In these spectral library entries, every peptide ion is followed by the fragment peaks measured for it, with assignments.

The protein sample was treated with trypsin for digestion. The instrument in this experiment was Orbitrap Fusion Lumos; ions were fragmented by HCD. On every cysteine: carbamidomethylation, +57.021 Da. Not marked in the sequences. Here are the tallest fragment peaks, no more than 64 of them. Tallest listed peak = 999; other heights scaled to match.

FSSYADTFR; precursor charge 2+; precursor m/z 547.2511
84.045,131; 84.081,224; 86.097,804; 101.071,56; 102.055,82; 104.053,83; 110.072,93; 120.081,999 "immonium F"
127.087,146; 129.103,464; 130.087,61; 136.076,415 "immonium Y"; 143.119,136; 147.113,127; 157.134,110; 159.092,51
162.092,86; 171.113,57; 171.150,75; 173.129,80; 175.091,130; 175.120,207 "y_1"; 183.114,55; 185.093,62
185.166,116; 201.124,109; 203.085,50; 207.114,445 "a_2"; 215.140,142; 216.135,58; 217.098,114 "b_2-H2O"; 217.138,58
223.109,131; 233.096,96; 235.109,193 "b_2"; 235.145,75; 243.135,84; 244.167,92; 249.161,83; 261.091,78
267.117,99; 272.173,241; 304.131,133 "b_3-H2O"; 421.197,59 "y_7-H2O^2"; 423.237,114 "y_3"; 467.565,114; 467.899,77; 535.807,89
538.265,152 "y_4"; 544.812,76; 575.317,70; 586.406,117; 609.301,298 "y_5"; 660.432,57; 674.385,69; 700.843,82
715.449,124; 724.317,64; 772.365,155 "y_6"; 803.429,91; 828.533,65; 859.397,371 "y_7"; 887.558,63; 946.429,153 "y_8"
Probability correct: 0.99

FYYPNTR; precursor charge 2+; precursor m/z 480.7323
84.045,129; 84.081,192; 86.097,993; 101.071,55; 102.055,124; 110.072,65; 120.081,788 "immonium F"; 129.103,342
130.087,77; 131.118,55; 136.076,999 "immonium Y"; 143.119,64; 147.113,122; 148.061,56; 157.134,351; 159.077,39
171.150,46; 173.093,75; 173.129,57; 175.120,147 "y_1"; 185.129,71; 185.166,152; 186.088,36; 187.108,45
187.145,59; 199.181,42; 201.088,47; 201.124,153; 213.161,39; 215.140,75; 219.098,45; 229.119,56
242.151,70; 243.135,36; 244.094,44; 244.136,84 "y_4^2"; 245.078,54; 256.167,41; 260.198,51; 283.145,927 "a_2"
299.140,43; 300.157,51; 311.140,258 "b_2"; 325.668,72 "y_5^2"; 387.273,41; 390.211,39 "y_3"; 470.238,51 "y_4-NH3"; 487.264,861 "y_4"
491.260,39; 498.259,38; 528.316,48; 550.337,45; 592.332,85; 594.327,53; 617.354,37; 650.328,804 "y_5"
665.366,68; 688.390,36; 705.417,58; 720.362,71; 733.386,43; 780.391,219; 813.392,142 "y_6"; 865.457,42
Probability correct: 0.98

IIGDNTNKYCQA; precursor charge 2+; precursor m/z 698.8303
101.071,42 "immonium Q"; 120.081,26; 129.103,88; 130.087,24; 133.044,48 "immonium C(cam)"; 136.062,28; 136.076,115 "immonium Y"; 141.103,46
147.113,42; 175.120,27; 199.181,999 "a_2"; 200.104,142 "y_2-H2O"; 201.088,123 "y_2-NH3"; 201.124,75; 212.104,25; 216.099,27 "internal NT"
218.114,80 "y_2"; 227.176,204 "b_2"; 229.094,46; 229.119,70; 243.146,44 "internal NK"; 284.198,38 "b_3"; 286.141,28 "internal IGD"; 289.098,54 "internal CQ"
300.131,43; 324.103,29 "internal YC"; 333.193,36; 361.119,44 "y_3-NH3"; 378.146,65 "y_3"; 388.148,30 "internal GDNT"; 425.180,34; 483.222,32
484.181,25; 502.191,25; 510.269,24; 511.218,28; 528.243,31; 534.290,28; 544.290,297; 613.262,33
630.286,35; 649.317,33; 659.317,35; 669.305,73 "y_5"; 728.359,33 "b_7"; 730.355,62; 746.370,191; 775.339,38
776.327,50; 783.348,68 "y_6"; 793.349,120; 801.392,119; 845.439,59; 872.428,132; 884.396,44 "y_7"; 943.466,51
953.381,59; 998.438,52 "y_8"; 1002.502,23; 1019.518,32 "b_9"; 1081.439,37; 1153.463,75 "y_10-NH3"; 1158.484,31; 1170.486,226 "y_10"
Probability correct: 0.99